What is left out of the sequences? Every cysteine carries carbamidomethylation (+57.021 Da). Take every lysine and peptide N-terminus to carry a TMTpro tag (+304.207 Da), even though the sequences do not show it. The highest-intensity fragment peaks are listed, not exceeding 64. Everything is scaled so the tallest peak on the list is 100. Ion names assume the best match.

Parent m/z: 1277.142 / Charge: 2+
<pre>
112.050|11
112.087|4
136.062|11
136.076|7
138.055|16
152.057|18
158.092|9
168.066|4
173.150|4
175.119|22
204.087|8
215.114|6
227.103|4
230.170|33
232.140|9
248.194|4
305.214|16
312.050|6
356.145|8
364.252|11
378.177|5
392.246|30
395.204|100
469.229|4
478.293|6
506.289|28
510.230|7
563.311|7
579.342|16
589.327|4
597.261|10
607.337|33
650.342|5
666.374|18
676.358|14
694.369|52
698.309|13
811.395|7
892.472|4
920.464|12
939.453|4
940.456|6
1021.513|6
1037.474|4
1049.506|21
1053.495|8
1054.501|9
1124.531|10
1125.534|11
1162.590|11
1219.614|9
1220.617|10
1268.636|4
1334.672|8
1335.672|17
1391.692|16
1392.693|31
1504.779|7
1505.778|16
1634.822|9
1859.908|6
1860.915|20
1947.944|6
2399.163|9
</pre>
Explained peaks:
* 175.12 = y1
* 232.14 = y2
* 395.20 = y3
* 510.23 = y4
* 597.26 = y5
* 698.31 = y6
* 811.40 = y7
* 939.45 = y8
* 1053.50 = y9
* 1124.53 = y10
* 1334.67 = y12
* 1391.69 = y13
* 1504.78 = y14
* 1859.91 = y17
* 392.25 = b1
* 506.29 = b2
* 607.34 = b3
* 694.37 = b4
* 920.46 = b6
* 1049.51 = b7
* 1162.59 = b8
* 1219.61 = b9
* 158.09 = y1-NH3
* 215.11 = y2-NH3
* 378.18 = y3-NH3
* 589.33 = b3-H2O
* 676.36 = b4-H2O
* 364.25 = a1
* 478.29 = a2
* 579.34 = a3
* 666.37 = a4
* 892.47 = a6
* 1021.51 = a7
* 1268.64 = prec-NH3++
* 227.10 = int(PE)
* 356.15 = int(PEE)
* 469.23 = int(PEEL)
* 112.09 = immonium R-NH3
* 136.08 = immonium Y
* 305.21 = intact tag
* 1054.50 = y9 iso1
* 1125.53 = y10 iso1
* 1220.62 = b9 iso1
Best match: SNTSPEELGPLANQLTSDYGR
How sure: firm, 99%
Modified residues: only the fixed ones; Chemical formula: C102[13C]7H174N28[15N]2O40; Theoretical neutral mass: 2552.2679 Da; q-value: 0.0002; Order taken from the database: P5-E6, P10-L11

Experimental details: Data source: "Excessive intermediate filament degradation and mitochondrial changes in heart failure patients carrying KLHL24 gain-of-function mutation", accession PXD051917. The sample analysed here came from Homo sapiens. The sample was digested using trypsin. Run on Orbitrap Exploris 480, fragmented with HCD.